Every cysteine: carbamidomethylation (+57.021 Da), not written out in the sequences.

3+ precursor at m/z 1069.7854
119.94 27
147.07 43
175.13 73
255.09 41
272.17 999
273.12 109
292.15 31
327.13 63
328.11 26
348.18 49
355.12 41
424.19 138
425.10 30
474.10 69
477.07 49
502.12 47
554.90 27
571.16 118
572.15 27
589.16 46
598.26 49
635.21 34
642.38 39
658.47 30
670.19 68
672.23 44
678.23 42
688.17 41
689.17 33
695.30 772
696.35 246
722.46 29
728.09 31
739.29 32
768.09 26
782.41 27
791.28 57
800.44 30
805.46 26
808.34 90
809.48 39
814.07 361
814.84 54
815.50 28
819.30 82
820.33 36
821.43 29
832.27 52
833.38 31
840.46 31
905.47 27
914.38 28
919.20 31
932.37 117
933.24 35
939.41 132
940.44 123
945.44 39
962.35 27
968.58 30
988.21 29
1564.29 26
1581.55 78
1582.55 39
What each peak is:
175.13 y1+
272.17 y2+
598.26 y5+
695.30 y6+
348.18 y6++
808.34 y7+
939.41 y8+
814.07 y14++
672.23 b6+
832.27 b7+
1581.55 b14+
255.09 y2-NH3+
696.35 y6+ 13C
809.48 y7+ 13C
833.38 b7+ 13C
1582.55 b14+ 13C
Call: FSDGQHCSSVCSNDPPCFSVMIPPNDPR
ID confidence: strong, 90%
Mods: only the fixed ones
Calculated monoisotopic mass: 3206.3314 Da
Explained intensity: 58%
Bonds covered: 9 of 27
Source protein: Peroxidasin homolog (Pxdn, Q3UQ28)
Position in protein: 838-865
Protein's organism: Mus musculus
Precursor neutral mass: 3206.334 Da
Stretches of unproven order: F1-H6, S8-D14, P15-V20, P24-D26

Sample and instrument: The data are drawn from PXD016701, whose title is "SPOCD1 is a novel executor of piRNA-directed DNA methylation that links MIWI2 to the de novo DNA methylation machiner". The material is from Mus musculus. Conditions of this sample: material: foetal testis; time: embryonic day 16.5; genotype: Spocd1 HA-tagged (Spocd1HA/+); treatment: benzonase; extract: anti-HA immunoprecipitation. Protease: trypsin. Note that the data were acquired on Orbitrap Fusion Lumos with HCD fragmentation. Low-resolution MS/MS; allow 0.5 m/z on fragment masses.